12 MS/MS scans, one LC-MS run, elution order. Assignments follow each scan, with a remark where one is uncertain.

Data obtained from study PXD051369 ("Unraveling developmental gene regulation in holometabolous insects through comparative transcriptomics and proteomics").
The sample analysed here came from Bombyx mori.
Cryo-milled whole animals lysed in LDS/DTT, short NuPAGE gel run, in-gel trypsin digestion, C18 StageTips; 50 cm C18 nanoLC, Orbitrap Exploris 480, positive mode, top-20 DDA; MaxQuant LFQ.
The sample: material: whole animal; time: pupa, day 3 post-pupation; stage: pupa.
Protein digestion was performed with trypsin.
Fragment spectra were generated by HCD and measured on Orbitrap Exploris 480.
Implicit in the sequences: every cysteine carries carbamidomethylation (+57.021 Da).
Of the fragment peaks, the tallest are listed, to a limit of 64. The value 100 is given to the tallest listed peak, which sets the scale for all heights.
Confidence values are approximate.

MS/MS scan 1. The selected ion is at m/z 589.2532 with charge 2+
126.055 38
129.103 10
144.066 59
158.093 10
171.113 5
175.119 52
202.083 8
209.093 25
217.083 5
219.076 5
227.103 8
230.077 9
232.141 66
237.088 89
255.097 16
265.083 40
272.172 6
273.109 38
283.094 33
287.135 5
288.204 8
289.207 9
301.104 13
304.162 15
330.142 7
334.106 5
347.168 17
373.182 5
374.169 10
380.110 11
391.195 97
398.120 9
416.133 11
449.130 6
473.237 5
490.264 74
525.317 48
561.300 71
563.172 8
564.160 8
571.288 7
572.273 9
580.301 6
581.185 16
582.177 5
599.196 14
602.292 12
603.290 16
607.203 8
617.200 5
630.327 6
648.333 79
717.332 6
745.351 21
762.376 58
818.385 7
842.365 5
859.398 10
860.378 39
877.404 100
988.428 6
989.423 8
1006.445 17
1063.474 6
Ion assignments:
* 175.119 = y1
* 304.162 = y2
* 391.195 = y3
* 490.264 = y4
* 561.300 = y5
* 648.333 = y6
* 762.376 = y7
* 877.404 = y8
* 1006.445 = y9
* 301.104 = b2
* 416.133 = b3
* 158.093 = y1-NH3
* 287.135 = y2-NH3
* 373.182 = y3-H2O
* 374.169 = y3-NH3
* 473.237 = y4-NH3
* 630.327 = y6-H2O
* 745.351 = y7-NH3
* 859.398 = y8-H2O
* 860.378 = y8-NH3
* 988.428 = y9-H2O
* 989.423 = y9-NH3
* 283.094 = b2-H2O
* 398.120 = b3-H2O
* 599.196 = b5-H2O
* 144.066 = a1
* 273.109 = a2
* 171.113 = internal AV
* 202.083 = internal NS
* 217.083 = internal SE
* 230.077 = internal DN
Call: [Acetyl]-EEDNSAVSER (90%)
Elemental formula: C45H72N14O23
Precursor error: +2.0 ppm
Residues whose order the peaks leave open: none

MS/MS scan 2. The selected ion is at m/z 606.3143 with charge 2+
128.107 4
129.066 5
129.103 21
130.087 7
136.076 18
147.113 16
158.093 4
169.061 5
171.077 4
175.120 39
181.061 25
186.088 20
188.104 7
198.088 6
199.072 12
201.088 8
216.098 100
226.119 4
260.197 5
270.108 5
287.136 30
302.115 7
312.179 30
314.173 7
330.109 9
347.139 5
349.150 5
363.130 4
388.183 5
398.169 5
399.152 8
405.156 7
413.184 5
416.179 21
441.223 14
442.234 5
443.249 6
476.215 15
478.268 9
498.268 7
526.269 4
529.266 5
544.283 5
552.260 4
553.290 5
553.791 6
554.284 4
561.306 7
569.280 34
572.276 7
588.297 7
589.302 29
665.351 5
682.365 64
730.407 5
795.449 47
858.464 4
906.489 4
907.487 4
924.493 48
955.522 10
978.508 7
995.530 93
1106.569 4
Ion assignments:
* 175.120 = y1
* 312.179 = y2
* 441.223 = y3
* 569.280 = y4
* 682.365 = y5
* 795.449 = y6
* 924.493 = y7
* 995.530 = y8
* 498.268 = y8²⁺
* 216.098 = b2
* 287.136 = b3
* 416.179 = b4
* 529.266 = b5
* 158.093 = y1-NH3
* 906.489 = y7-H2O
* 978.508 = y8-NH3
* 1106.569 = y9-NH3
* 553.290 = y9-H2O²⁺
* 553.791 = y9-NH3²⁺
* 198.088 = b2-H2O
* 199.072 = b2-NH3
* 270.108 = b3-NH3
* 398.169 = b4-H2O
* 399.152 = b4-NH3
* 188.104 = a2
* 388.183 = a4
* 201.088 = internal AE
* 314.173 = internal AEI
* 442.234 = internal QAEI
* 907.487 = y7-H2O M+1
Call: SQAEILQEHR isolated at M+1 (99%)
Elemental formula: C50H83N17O18
Residues whose order the peaks leave open: S1-Q2

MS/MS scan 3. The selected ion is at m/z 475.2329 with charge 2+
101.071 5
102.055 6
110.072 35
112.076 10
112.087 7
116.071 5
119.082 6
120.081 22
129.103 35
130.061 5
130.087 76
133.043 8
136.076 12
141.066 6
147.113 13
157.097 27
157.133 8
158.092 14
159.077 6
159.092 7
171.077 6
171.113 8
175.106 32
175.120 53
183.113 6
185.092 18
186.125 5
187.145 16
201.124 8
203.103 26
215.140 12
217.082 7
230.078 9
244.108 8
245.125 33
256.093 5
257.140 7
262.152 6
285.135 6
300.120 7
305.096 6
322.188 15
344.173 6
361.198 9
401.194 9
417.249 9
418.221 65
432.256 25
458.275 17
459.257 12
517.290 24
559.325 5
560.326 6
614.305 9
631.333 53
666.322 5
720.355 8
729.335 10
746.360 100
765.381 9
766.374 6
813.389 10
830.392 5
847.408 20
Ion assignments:
* 175.120 = y1
* 361.198 = y2
* 418.221 = y3
* 517.290 = y4
* 631.333 = y5
* 746.360 = y6
* 847.408 = y7
* 203.103 = b2
* 158.092 = y1-NH3
* 344.173 = y2-NH3
* 401.194 = y3-NH3
* 614.305 = y5-NH3
* 729.335 = y6-NH3
* 185.092 = b2-H2O
* 300.120 = b3-H2O
* 175.106 = a2
* 129.103 = internal VG-CO
* 157.097 = internal VG
* 217.082 = internal TD
* 230.078 = internal DN
* 244.108 = internal GW
* 112.087 = R-NH3 immonium
* 159.092 = W immonium
Call: TTDNVGWR isolated at M+1 (99%)
Elemental formula: C40H61N13O14
Residues whose order the peaks leave open: none

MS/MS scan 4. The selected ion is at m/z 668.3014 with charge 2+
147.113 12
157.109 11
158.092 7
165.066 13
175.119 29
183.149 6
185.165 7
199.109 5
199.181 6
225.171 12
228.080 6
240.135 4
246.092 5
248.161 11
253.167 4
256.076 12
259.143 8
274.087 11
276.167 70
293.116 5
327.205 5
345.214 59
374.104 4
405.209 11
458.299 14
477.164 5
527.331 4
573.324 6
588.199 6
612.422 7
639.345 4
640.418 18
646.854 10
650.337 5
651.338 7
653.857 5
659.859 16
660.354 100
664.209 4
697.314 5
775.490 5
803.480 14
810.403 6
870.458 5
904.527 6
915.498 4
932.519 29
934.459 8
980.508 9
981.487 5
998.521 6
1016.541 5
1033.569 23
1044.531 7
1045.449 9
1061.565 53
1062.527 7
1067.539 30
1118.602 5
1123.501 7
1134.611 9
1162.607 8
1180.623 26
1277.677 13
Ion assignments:
* 147.113 = y1
* 248.161 = y2
* 345.214 = y3
* 458.299 = y4
* 573.324 = y5
* 934.459 = y8
* 1062.527 = y9
* 274.087 = b2
* 664.209 = b5
* 327.205 = y3-H2O
* 870.458 = y8-CH4SO
* 998.521 = y9-CH4SO
* 256.076 = b2-H2O
* 246.092 = a2
Call: [Acetyl]-ACQDM[Oxidation]VDIPTK (90%)
Elemental formula: C54H90N14O21S2
Precursor error: +2.7 ppm
Protein match: Transferrin (692564, O97158)
Residues whose order the peaks leave open: A1-C2, D4-M5

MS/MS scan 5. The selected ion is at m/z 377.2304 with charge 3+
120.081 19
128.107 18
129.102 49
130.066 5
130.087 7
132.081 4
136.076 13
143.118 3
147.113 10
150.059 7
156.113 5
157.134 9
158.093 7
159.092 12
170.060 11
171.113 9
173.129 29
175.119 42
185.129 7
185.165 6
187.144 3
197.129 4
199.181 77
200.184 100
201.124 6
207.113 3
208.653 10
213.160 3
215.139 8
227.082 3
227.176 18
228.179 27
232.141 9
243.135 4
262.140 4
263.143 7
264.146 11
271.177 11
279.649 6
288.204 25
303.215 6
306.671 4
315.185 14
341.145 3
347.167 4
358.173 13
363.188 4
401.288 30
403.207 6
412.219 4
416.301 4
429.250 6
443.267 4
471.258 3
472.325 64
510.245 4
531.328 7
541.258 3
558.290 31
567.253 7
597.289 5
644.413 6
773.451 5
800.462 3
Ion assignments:
* 175.119 = y1
* 288.204 = y2
* 401.288 = y3
* 472.325 = y4
* 800.462 = y7
* 201.124 = b2
* 443.267 = b4
* 558.290 = b5
* 279.649 = b5²⁺
* 158.093 = y1-NH3
* 271.177 = y2-NH3
* 541.258 = b5-NH3
* 173.129 = a2
* 358.173 = internal KND
* 471.258 = internal LKND
Call: SLKNDVALLR isolated at M+1 (99%)
Elemental formula: C49H89N15O15
Protein match: Phenoloxidase-activating factor 2 (733001, Q1HPQ5)
Residues whose order the peaks leave open: S1-L2

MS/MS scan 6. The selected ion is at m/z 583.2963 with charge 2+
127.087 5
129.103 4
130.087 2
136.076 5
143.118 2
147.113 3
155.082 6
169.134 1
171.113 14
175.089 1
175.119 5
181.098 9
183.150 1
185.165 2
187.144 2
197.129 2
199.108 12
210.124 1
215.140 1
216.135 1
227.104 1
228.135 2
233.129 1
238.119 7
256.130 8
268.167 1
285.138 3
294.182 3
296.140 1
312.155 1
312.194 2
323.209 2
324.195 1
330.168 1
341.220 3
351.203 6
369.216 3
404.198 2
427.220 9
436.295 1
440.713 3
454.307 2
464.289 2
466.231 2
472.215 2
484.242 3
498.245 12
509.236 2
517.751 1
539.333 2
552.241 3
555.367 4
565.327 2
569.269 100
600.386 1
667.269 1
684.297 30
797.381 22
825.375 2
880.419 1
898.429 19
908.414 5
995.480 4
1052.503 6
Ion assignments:
* 175.119 = y1
* 472.215 = y4
* 569.269 = y5
* 285.138 = y5²⁺
* 684.297 = y6
* 797.381 = y7
* 898.429 = y8
* 995.480 = y9
* 498.245 = y9²⁺
* 1052.503 = y10
* 171.113 = b2
* 268.167 = b3
* 369.216 = b4
* 552.241 = y5-NH3
* 667.269 = y6-NH3
* 880.419 = y8-H2O
* 440.713 = y8-H2O²⁺
* 517.751 = y10-H2O²⁺
* 351.203 = b4-H2O
* 464.289 = b5-H2O
* 143.118 = a2
* 341.220 = a4
* 127.087 = internal GP-CO
* 155.082 = internal GP
* 181.098 = internal PT-H2O
* 187.144 = internal TL-CO
* 197.129 = internal TL-H2O
* 199.108 = internal PT
* 215.140 = internal TL
* 238.119 = internal GPT-H2O
* 256.130 = internal GPT
* 294.182 = internal PTL-H2O
* 312.155 = internal TLD-H2O
* 312.194 = internal PTL
* 330.168 = internal TLD
* 427.220 = internal PTLD
Call: LGPTLDPAN[Ammonia-loss]ER (70%)

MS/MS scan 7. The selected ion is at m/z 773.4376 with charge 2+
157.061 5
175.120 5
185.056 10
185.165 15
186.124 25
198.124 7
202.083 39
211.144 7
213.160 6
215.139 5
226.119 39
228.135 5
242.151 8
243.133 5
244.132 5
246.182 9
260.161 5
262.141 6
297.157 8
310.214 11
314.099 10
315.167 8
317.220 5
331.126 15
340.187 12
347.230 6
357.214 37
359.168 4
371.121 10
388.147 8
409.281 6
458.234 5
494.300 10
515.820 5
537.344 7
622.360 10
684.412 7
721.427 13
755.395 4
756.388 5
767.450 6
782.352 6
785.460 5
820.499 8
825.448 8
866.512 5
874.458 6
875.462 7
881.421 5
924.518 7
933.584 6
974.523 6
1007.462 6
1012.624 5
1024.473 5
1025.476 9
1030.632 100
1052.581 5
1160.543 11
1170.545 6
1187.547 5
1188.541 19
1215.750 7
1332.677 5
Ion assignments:
* 246.182 = y2
* 347.230 = y3
* 494.300 = y4
* 622.360 = y5
* 721.427 = y6
* 820.499 = y7
* 933.584 = y8
* 1030.632 = y9
* 515.820 = y9²⁺
* 1215.750 = y11
* 202.083 = b2
* 331.126 = b3
* 388.147 = b4
* 825.448 = b8
* 924.518 = b9
* 1052.581 = b10
* 1012.624 = y9-H2O
* 185.056 = b2-NH3
* 314.099 = b3-NH3
* 371.121 = b4-NH3
* 185.165 = internal LV-CO
* 186.124 = internal GK
* 211.144 = internal PL
* 213.160 = internal LV
* 228.135 = internal VQ
* 297.157 = internal EGK-H2O
* 310.214 = internal PLV
* 315.167 = internal EGK
* 409.281 = internal PLVV
* 537.344 = internal PLVVQ
* 684.412 = internal PLVVQF
Call: SNEGKPLVVQFTVK (99%)
Elemental formula: C70H116N18O21
Precursor error: +2.8 ppm
Protein match: Calreticulin (crt, Q7Z1E6)
Residues whose order the peaks leave open: S1-N2, V13-K14

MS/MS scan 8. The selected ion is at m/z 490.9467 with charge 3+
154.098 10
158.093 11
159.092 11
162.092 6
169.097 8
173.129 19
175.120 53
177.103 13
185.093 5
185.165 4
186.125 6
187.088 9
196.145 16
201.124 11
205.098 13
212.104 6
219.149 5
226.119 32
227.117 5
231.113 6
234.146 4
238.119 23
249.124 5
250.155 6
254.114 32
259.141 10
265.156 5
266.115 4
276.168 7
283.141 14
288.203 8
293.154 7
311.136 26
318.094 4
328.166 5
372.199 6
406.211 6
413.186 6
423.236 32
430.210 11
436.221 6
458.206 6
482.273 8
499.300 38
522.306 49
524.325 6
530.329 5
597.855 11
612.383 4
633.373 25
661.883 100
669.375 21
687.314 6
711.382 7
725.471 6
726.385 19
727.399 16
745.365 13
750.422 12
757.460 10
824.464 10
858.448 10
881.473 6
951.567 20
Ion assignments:
* 175.120 = y1
* 288.203 = y2
* 499.300 = y4
* 250.155 = y4²⁺
* 612.383 = y5
* 725.471 = y6
* 951.567 = y8
* 597.855 = y10²⁺
* 633.373 = y11²⁺
* 661.883 = y12²⁺
* 205.098 = b2
* 745.365 = b7
* 858.448 = b8
* 158.093 = y1-NH3
* 482.273 = y4-NH3
* 187.088 = b2-H2O
* 177.103 = a2
* 372.199 = internal GASR
Call: FGASRPELLPNIR isolated at M+1 (99%)
Elemental formula: C66H108N20O18
Protein match: Coatomer subunit gamma (copg1, Q9NKX3)
Residues whose order the peaks leave open: S4-R5, P6-E7, P10-N11

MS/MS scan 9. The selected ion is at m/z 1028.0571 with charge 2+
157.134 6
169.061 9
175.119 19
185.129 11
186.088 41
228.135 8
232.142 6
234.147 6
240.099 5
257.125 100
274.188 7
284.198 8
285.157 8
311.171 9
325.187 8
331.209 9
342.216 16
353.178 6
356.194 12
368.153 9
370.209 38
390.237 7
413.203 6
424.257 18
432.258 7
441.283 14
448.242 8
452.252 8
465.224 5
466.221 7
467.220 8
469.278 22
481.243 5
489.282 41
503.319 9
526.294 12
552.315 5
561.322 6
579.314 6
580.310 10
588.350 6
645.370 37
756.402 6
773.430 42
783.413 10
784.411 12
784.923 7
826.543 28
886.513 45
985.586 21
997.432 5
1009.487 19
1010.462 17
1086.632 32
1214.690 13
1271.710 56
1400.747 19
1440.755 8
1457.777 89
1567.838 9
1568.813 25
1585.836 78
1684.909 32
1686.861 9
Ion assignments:
* 175.119 = y1
* 274.188 = y2
* 331.209 = y3
* 432.258 = y4
* 489.282 = y5
* 588.350 = y6
* 645.370 = y7
* 773.430 = y8
* 886.513 = y9
* 985.586 = y10
* 1086.632 = y11
* 1214.690 = y12
* 1271.710 = y13
* 1400.747 = y14
* 1457.777 = y15
* 1585.836 = y16
* 1684.909 = y17
* 186.088 = b2
* 257.125 = b3
* 370.209 = b4
* 469.278 = b5
* 756.402 = y8-NH3
* 1440.755 = y15-NH3
* 1567.838 = y16-H2O
* 1568.813 = y16-NH3
* 784.411 = y16-H2O²⁺
* 169.061 = b2-NH3
* 240.099 = b3-NH3
* 452.252 = b5-NH3
* 580.310 = b6-NH3
* 342.216 = a4
* 441.283 = a5
* 157.134 = internal AL-CO
* 185.129 = internal AL
* 228.135 = internal VQ
* 284.198 = internal ALV
* 285.157 = internal VQG
Call: GQALVQGEGQTVIQGVGTGVR isolated at M+1 (99%)
Elemental formula: C86H148N28O30
Residues whose order the peaks leave open: G1-Q2

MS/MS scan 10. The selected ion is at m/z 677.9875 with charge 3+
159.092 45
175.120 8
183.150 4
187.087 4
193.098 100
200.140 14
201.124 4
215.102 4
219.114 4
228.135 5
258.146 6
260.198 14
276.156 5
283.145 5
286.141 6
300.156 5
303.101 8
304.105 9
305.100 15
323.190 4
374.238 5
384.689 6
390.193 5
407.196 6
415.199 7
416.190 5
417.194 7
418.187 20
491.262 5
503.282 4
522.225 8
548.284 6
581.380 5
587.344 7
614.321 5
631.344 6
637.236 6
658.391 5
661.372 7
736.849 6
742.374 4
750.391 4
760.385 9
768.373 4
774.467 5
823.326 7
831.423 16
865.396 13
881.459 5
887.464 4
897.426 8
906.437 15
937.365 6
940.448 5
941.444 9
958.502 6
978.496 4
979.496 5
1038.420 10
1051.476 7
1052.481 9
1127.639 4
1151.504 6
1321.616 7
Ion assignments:
* 260.198 = y2
* 374.238 = y3
* 503.282 = y4
* 631.344 = y5
* 760.385 = y6
* 831.423 = y7
* 978.496 = y8
* 865.396 = b7
* 1051.476 = b8
* 614.321 = y5-NH3
* 742.374 = y6-H2O
* 159.092 = W immonium
* 979.496 = y8 M+1
* 1052.481 = b8 M+1
Call: KLDEYTDWFAEQENIK isolated at M+3 (90%)
Elemental formula: C92H133N21O31
Protein match: CRAL-TRIO domain-containing protein (A0A8R2AJ51)
Residues whose order the peaks leave open: K1-D7, I15-K16

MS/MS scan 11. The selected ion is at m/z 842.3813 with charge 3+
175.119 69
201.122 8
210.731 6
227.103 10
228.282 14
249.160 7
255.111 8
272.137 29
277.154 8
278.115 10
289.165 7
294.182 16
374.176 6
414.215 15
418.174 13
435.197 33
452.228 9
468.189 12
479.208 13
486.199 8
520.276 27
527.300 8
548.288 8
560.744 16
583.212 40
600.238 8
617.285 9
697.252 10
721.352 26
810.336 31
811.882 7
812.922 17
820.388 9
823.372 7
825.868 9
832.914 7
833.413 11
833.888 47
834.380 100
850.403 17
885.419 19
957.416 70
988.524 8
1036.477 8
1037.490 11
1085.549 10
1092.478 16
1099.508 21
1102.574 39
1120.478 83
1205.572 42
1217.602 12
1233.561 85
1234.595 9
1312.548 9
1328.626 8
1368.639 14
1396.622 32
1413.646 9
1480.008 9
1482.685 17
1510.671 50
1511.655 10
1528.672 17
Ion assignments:
* 294.182 = y2
* 520.276 = y4
* 721.352 = y6
* 850.403 = y7
* 1036.477 = y8
* 277.154 = b2
* 414.215 = b3
* 527.300 = b4
* 885.419 = b8
* 1099.508 = b10
* 249.160 = a2
Call: YIHIGGDEVDLDCWESNPEFK isolated at M+2 (90%)
Elemental formula: C112H159N27O38S
Protein match: Beta-hexosaminidase (BmGlcNAcase2, A4PHN7)
Residues whose order the peaks leave open: Y1-I2, G5-E8, V9-D10, L11-C13, S16-N17, P18-E19, F20-K21

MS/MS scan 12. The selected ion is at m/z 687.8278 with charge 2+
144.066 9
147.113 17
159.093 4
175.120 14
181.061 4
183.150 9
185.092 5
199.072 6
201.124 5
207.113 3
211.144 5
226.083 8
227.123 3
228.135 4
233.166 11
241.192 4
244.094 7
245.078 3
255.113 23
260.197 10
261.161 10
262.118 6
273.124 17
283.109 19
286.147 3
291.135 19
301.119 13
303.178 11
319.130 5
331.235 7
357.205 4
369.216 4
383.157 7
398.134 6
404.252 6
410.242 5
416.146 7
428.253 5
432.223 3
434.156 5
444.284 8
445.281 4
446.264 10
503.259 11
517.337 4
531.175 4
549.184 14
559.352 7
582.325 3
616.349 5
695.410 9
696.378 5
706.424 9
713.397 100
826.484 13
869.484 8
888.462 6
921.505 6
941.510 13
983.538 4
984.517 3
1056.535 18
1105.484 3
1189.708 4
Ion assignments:
* 175.120 = y1
* 303.178 = y2
* 432.223 = y3
* 503.259 = y4
* 616.349 = y5
* 713.397 = y6
* 357.205 = y6²⁺
* 826.484 = y7
* 941.510 = y8
* 1056.535 = y9
* 319.130 = b2
* 434.156 = b3
* 549.184 = b4
* 301.119 = b2-H2O
* 416.146 = b3-H2O
* 531.175 = b4-H2O
* 144.066 = a1
* 291.135 = a2
* 183.150 = internal LP-CO
* 211.144 = internal LP
Call: [Acetyl]-EFDDLPIAEQR (75%)